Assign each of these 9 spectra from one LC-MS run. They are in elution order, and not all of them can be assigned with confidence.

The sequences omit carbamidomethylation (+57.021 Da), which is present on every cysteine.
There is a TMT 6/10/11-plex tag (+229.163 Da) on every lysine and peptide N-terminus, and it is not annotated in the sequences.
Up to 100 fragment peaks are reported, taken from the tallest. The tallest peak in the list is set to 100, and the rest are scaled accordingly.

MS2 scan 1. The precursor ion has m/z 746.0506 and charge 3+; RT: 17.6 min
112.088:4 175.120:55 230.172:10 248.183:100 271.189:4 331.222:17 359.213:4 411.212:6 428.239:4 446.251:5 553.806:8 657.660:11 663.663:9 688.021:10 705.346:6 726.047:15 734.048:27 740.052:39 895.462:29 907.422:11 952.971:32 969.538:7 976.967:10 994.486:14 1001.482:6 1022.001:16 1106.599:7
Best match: TWFQEYM[Oxidation]NSKDRR isolated at M+1, probability 25%
Ions assigned:
175.120 y1
740.052 prec-NH3³⁺
952.971 b11²⁺
895.462 b10²⁺
331.222 b1
230.172 intact tag
446.251 y3
428.239 y3-H2O
112.088 imm R-NH3

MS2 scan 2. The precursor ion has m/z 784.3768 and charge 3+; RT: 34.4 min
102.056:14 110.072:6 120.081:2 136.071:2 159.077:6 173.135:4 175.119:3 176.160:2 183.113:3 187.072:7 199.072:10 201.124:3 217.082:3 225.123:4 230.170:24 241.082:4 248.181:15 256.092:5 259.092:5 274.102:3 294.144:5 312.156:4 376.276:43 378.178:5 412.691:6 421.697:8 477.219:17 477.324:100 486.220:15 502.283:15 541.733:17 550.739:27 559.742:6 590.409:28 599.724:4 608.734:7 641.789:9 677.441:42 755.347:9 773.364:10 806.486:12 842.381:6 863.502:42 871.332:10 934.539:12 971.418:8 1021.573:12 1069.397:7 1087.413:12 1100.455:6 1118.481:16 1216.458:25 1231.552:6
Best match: GTNS[Phospho]SDSEELSAGESITK isolated at M+1, probability 55%; alternatively GTNSS[Phospho]DSEELSAGESITK isolated at M+1, probability 45%
These differ only in where the modification sits.
Protein match: AT-rich interactive domain-containing protein 4B (ARID4B, Q4LE39)
Ions assigned under the best match:
477.324 y2
376.276 y1
863.502 y6
677.441 y4
590.409 y3
1216.458 b9
230.170 intact tag
1118.481 b9-H3PO4
502.283 b3
102.056 imm E
806.486 y5
934.539 y7
1021.573 y8
1087.413 b8
871.332 b6
199.072 internal SE-H2O
773.364 b6-H3PO4
1069.397 b8-H2O
187.072 internal GE
1231.552 b10-H3PO4
159.077 internal SA
259.092 internal EE
256.092 internal GES-H2O
241.082 internal EE-H2O
217.082 internal SE
201.124 internal LS
183.113 internal LS-H2O
274.102 internal GES

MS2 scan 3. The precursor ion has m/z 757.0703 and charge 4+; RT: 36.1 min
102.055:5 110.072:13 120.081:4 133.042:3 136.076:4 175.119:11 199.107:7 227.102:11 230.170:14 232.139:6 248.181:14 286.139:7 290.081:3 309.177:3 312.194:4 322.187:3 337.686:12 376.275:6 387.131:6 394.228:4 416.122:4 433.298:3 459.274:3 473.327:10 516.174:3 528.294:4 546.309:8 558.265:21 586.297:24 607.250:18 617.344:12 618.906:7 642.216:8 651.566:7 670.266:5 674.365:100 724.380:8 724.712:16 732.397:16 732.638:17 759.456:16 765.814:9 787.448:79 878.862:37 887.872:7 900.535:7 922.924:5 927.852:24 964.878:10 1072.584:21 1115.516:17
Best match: ATGSAGLLGDPECEGS[Phospho]PPEHS[Phospho]PEQGR isolated at M+1, probability 90%
Modifications: phosphorylation on S16 and phosphorylation on S21
Intensity explained: 68%
Protein match: Brefeldin A-inhibited guanine nucleotide-exchange protein 3 (ARFGEF3, Q5TH69)
Stretches of unproven order: A1-G3, G9-D10, P11-S16, P17-S21, P22-Q24
Ions assigned:
674.365 b6
787.448 b7
586.297 y5
927.852 y16-H3PO4²⁺
558.265 y10-H3PO4²⁺
1072.584 b10
607.250 y10²⁺
1115.516 y10-H3PO4
759.456 a7
230.170 intact tag
110.072 imm H
617.344 b5
227.102 internal PE
175.119 y1
546.309 b4
900.535 b8
286.139 internal LGD
651.566 y16³⁺
199.107 internal PE-CO
387.131 internal PEC
232.139 y2
670.266 y12-H3PO4²⁺
102.055 imm E
528.294 b4-H2O
459.274 b3
516.174 internal PECE
290.081 internal EC
133.042 imm C(cam)

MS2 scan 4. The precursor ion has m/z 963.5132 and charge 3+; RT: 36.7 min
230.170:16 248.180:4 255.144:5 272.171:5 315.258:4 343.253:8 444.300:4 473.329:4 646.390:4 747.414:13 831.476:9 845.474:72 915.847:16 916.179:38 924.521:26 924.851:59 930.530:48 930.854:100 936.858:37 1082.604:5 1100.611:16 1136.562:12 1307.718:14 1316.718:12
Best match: LTTTGQVTS[Phospho]PVKGASFVTSTNPR isolated at M+1, probability 90%
Modifications: phosphorylation on S9
Intensity explained: 32%
Protein match: DNA ligase 3 (LIG3, P49916)
Stretches of unproven order: G5-Q6, V7-S9, P10-V11, G13-N21, P22-R23
Ions assigned:
845.474 y14²⁺
230.170 intact tag
1100.611 b9-H3PO4
747.414 y12²⁺
1136.562 y11
831.476 b6
343.253 b1
272.171 y2
255.144 y2-NH3
315.258 a1
646.390 b4
444.300 b2

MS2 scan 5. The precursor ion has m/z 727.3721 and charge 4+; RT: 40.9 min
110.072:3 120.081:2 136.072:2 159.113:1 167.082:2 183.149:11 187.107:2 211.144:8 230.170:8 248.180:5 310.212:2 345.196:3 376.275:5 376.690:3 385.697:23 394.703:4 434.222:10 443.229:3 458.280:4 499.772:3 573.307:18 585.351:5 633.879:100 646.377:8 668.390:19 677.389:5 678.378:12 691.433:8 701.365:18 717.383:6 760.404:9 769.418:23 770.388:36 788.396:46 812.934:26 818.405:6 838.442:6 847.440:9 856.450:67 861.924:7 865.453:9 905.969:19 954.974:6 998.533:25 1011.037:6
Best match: DLDQSPLVSSSDS[Phospho]PPRPQPAFK, probability 98%
Modifications: phosphorylation on S13
Intensity explained: 78%
Protein match: Reticulon-4 (RTN4, Q9NQC3)
Stretches of unproven order: P6-L7, V8-S9, S11-D12, P15-Q18, P19-F21
Ions assigned:
633.879 y9²⁺
856.450 y14-H3PO4²⁺
788.396 b5
770.388 b5-H2O
812.934 y13-H3PO4²⁺
998.533 b7
769.418 y12-H3PO4²⁺
668.390 y10-H3PO4²⁺
573.307 b3
701.365 b4
183.149 internal PL-CO
760.404 a5
211.144 internal PL
230.170 intact tag
691.433 y4
861.924 y13²⁺
954.974 y15²⁺
818.405 y12²⁺
717.383 y10²⁺
376.275 y1
585.351 y8²⁺
458.280 b2
345.196 b1
120.081 imm F
310.212 internal PLV
187.107 internal VS
159.113 internal VS-CO

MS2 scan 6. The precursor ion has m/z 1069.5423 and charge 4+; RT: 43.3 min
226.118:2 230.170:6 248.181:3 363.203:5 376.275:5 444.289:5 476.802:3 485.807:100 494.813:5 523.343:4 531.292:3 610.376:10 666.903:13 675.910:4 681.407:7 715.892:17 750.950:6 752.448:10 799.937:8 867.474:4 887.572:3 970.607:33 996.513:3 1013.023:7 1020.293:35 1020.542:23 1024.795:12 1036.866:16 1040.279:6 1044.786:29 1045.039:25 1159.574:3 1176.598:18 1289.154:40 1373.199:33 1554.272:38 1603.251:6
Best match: AKTQT[Phospho]PPVS[Phospho]PAPQPTEERLPSSPVYEDAASFK isolated at M+2, probability 90%
Modifications: phosphorylation on T5 and phosphorylation on S9
Intensity explained: 58%
Protein match: Src substrate cortactin (CTTN, Q14247)
Stretches of unproven order: A1-Q4, T5-S9, P10-A11, P12-Q13, P14-E16, E17-V24
Ions assigned:
485.807 b5-H3PO4²⁺
1289.154 y21²⁺
970.607 b5-H3PO4
1373.199 y23²⁺
1176.598 y19²⁺
715.892 b9-H3PO4²⁺
752.448 y5
610.376 y3
799.937 b11-H3PO4²⁺
681.407 y4
1013.023 y16²⁺
230.170 intact tag
376.275 y1
444.289 b4²⁺
523.343 y2
867.474 y6
887.572 b4
1159.574 y8
996.513 y7
226.118 internal PQ

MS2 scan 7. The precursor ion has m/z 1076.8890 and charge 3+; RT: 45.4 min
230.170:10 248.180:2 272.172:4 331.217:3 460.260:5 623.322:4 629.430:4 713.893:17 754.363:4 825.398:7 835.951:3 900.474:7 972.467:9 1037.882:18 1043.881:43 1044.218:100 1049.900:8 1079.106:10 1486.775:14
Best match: TEYMAFPKPFESSSS[Phospho]IGAEKPR isolated at M+2, probability 30%; alternatively TEYMAFPKPFESSS[Phospho]SIGAEKPR isolated at M+2, probability 30%; alternatively TEYMAFPKPFESS[Phospho]SSIGAEKPR isolated at M+2, probability 20%; alternatively TEYMAFPKPFES[Phospho]SSSIGAEKPR isolated at M+2, probability 20%
These differ only in where the modification sits.
Protein match: Pericentriolar material 1 protein (PCM1, Q15154)
Ions assigned under the best match:
713.893 b8²⁺
230.170 intact tag
1079.106 y16-H3PO4²⁺
972.467 b6
825.398 b5
900.474 b11²⁺
460.260 b2
754.363 b4
272.172 y2
629.430 y3
623.322 b3
835.951 b10²⁺
331.217 b1

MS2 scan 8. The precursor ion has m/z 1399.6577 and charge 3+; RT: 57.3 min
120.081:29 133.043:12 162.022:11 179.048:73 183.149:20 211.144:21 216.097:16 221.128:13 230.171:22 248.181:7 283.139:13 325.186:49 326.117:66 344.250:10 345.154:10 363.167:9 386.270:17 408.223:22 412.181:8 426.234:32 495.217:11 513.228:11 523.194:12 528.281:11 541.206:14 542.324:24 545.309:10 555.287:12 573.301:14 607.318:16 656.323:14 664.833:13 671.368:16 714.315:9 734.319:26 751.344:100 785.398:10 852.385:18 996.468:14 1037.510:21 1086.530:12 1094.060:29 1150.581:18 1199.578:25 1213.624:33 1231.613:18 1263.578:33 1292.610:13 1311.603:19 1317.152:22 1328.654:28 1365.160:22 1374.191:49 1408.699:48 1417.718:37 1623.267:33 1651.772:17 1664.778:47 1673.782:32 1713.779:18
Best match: RSS[Phospho]ENLSLDDCNKNLIEGFNSPGQETPLNTFC isolated at M+2, probability 55%; alternatively RS[Phospho]SENLSLDDCNKNLIEGFNSPGQETPLNTFC isolated at M+2, probability 40%
These differ only in where the modification sits.
Protein match: MAP7 domain-containing protein 2 (MAP7D2, Q96T17)
Ions assigned under the best match:
751.344 y6
179.048 y1
326.117 y2
1374.191 b20-H3PO4²⁺
325.186 internal PLN
1417.718 b21-H3PO4²⁺
1213.624 b9-H3PO4
1263.578 y11
1623.267 b25-H3PO4²⁺
426.234 internal TPLN
1094.060 b15-H3PO4²⁺
120.081 imm F
1328.654 b10-H3PO4
734.319 y6-NH3
1199.578 b16²⁺
542.324 b3-H3PO4
1317.152 b19-H3PO4²⁺
230.171 intact tag
211.144 internal PL
1037.510 b14-H3PO4²⁺
183.149 internal PL-CO
1311.603 b9
1713.779 y28²⁺
852.385 y7
386.270 b1
671.368 b4-H3PO4
216.097 internal NT
607.318 b9-H3PO4²⁺
573.301 internal PLNTF
996.468 b6
656.323 b9²⁺
541.206 y4
283.139 internal PGQ
664.833 b10-H3PO4²⁺
1292.610 b18²⁺
133.043 imm C(cam)
523.194 y4-H2O
1086.530 b14²⁺
513.228 internal PGQET
785.398 b5-H3PO4
345.154 internal NTF-H2O
363.167 internal NTF
412.181 internal PGQE

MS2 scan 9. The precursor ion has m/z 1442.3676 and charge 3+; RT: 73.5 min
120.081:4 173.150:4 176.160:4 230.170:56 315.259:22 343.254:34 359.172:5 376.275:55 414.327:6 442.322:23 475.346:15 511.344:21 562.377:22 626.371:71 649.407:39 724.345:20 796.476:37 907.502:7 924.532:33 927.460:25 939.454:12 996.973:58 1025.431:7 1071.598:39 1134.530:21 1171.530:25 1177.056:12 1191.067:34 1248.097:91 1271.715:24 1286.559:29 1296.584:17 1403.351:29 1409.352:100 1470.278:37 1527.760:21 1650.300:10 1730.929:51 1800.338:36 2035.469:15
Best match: IVS[Phospho]DGEDEDDSFKDTSSINPFNTSLFQFSSVK isolated at M+2, probability 98%
Modifications: phosphorylation on S3
Intensity explained: 79%
Protein match: DNA excision repair protein ERCC-6-like (ERCC6L, Q2NKX8)
Stretches of unproven order: S3-D4, G5-D7, E8-D10, S11-N19, P20-T23, S24-L25
Ions assigned:
1248.097 b19-H3PO4²⁺
626.371 b4-H3PO4
996.973 b14-H3PO4²⁺
230.170 intact tag
376.275 y1
1730.929 y13
1071.598 y7
649.407 y4
1470.278 y22²⁺
796.476 y5
343.254 b1
1191.067 b18-H3PO4²⁺
924.532 y6
1286.559 b10-H3PO4
927.460 b7-H3PO4
1171.530 b9-H3PO4
1271.715 y9
442.322 b2
562.377 y3
315.259 a1
1134.530 b17-H3PO4²⁺
511.344 b3-H3PO4
724.345 b4
475.346 y2
939.454 b13-H3PO4²⁺
1025.431 b7
907.502 y6-NH3
414.327 a2
359.172 internal NPF
120.081 imm F

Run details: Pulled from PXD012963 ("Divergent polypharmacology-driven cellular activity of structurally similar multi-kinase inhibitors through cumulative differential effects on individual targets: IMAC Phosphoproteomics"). Derived from Homo sapiens. Sample conditions: strain: NCI-H1155; material: cells; health: lung cancer cell line; dose: 1 µM; time: 3 h; extract: IMAC phosphopeptide enrichment; tmt channels: DMSO vehicle, foretinib, cabozantinib (duplicates each). Protein digestion was performed with trypsin. Data were collected on Q Exactive.